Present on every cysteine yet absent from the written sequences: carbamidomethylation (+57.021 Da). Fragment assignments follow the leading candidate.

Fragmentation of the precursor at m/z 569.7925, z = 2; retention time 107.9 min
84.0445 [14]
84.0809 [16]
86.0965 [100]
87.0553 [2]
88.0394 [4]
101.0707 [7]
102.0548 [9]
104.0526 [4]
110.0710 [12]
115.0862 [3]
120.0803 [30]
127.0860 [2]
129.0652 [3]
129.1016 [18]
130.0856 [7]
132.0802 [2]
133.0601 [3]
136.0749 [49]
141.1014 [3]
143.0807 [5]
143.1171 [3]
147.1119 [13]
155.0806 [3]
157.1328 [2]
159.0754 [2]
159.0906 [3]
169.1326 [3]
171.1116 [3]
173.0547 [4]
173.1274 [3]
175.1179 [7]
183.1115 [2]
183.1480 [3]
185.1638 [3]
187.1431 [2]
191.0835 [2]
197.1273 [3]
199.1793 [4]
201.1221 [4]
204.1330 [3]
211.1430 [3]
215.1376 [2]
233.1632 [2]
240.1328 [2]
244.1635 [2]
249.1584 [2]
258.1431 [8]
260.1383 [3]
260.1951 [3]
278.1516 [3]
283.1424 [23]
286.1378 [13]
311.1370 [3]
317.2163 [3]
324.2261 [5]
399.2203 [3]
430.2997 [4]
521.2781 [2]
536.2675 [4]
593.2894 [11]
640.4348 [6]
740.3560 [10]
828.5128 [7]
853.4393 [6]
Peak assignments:
y1: 147.1119
y4: 536.2675
y5: 593.2894
y6: 740.3560
y7: 853.4393
b2: 173.0547
b3: 286.1378
b4: 399.2203
y1-H2O: 129.1016
y1-NH3: 130.0856
a1: 88.0394
a3: 258.1431
internal-GP-CO: 127.0860
internal-GL-CO: 143.1171
internal-GP: 155.0806
internal-GL: 171.1116
imm(E-H2O): 84.0445
imm(K-NH3): 84.0809
imm(L/I): 86.0965
imm(E): 102.0548
imm(F): 120.0803
imm(Y): 136.0749
Likeliest peptide: DGLLFGPYEK
Probability correct: 0.99
Elemental formula: C54H79N11O16; Mass error: -0.2 ppm; Bonds covered: 6 of 9; Species: Sparus aurata; Order not shown by the fragments: D1-G2, P7-E9

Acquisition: Source species: Sparus aurata. Recorded for this sample: material: skin mucus; treatment: hypoxia. The proteins underwent trypsin digestion. Instrument | Q Exactive.